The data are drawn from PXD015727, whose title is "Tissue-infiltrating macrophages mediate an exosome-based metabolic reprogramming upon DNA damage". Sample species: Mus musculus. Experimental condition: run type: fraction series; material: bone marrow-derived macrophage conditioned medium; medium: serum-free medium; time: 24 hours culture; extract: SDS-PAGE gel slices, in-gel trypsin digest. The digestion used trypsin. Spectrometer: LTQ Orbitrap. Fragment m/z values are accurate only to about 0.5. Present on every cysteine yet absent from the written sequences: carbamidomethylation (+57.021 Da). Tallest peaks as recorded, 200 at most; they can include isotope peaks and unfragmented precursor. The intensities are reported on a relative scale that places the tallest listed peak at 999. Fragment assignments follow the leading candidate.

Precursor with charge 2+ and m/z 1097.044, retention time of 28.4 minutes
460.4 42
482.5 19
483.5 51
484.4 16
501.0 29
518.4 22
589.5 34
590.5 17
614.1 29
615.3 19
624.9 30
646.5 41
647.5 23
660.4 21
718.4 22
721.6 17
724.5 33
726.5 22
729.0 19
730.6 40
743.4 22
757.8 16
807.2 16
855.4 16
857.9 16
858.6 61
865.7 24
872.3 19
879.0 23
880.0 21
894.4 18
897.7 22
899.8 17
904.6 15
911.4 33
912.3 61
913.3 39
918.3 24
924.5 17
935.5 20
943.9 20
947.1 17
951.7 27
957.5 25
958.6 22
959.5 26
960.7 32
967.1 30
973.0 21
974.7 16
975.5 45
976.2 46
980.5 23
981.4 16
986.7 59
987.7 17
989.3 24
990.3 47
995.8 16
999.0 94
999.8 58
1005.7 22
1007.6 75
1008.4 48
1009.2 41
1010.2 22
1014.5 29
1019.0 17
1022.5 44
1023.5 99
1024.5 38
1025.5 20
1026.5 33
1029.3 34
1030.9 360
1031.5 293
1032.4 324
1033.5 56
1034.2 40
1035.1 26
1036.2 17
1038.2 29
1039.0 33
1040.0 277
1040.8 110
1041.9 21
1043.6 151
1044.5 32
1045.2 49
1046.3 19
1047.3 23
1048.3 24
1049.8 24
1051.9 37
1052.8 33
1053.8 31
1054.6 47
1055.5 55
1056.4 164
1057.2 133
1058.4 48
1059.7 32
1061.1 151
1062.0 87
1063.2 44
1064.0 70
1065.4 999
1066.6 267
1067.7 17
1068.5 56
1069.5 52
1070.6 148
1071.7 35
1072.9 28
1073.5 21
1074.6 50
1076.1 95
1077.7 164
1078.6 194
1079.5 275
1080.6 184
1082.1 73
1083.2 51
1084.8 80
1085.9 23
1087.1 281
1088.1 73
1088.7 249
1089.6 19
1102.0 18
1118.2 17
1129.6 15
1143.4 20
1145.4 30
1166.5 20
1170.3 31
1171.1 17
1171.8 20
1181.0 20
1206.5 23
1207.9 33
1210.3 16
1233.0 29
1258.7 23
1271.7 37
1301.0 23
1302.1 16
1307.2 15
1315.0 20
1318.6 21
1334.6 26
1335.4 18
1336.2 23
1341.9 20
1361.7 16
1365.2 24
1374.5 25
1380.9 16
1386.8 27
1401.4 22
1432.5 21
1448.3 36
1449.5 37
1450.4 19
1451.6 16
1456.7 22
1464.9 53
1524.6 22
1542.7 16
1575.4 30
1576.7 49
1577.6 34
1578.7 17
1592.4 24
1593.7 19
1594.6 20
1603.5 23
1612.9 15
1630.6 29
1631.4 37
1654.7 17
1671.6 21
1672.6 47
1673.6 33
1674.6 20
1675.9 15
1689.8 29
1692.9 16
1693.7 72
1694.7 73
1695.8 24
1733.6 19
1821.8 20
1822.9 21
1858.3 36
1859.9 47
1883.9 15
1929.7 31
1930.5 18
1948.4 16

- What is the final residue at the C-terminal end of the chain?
  The residue is arginine (R).

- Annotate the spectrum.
  y4 at 460.4; y5 +E at 589.5; y6 +A at 660.4; y9 +SEM(ox) at 1023.5; y15 at 1693.7; y18++ +QKK at 1040.0; b12 at 1386.8; y12-NH3 at 1318.6; y18-H2O++ at 1030.9; y5 M+1 at 590.5; y9 M+1 at 1024.5; y15 M+1 at 1694.7

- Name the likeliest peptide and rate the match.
  DQKKTQEQLASEM(ox)AELTAR
Confidence: 0.99
Other contenders: none

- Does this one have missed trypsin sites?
  Uncut after K3 and K4; total 2.

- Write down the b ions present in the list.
  b12.

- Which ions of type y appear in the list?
  y4, y5, y6, y9, y15 and y18.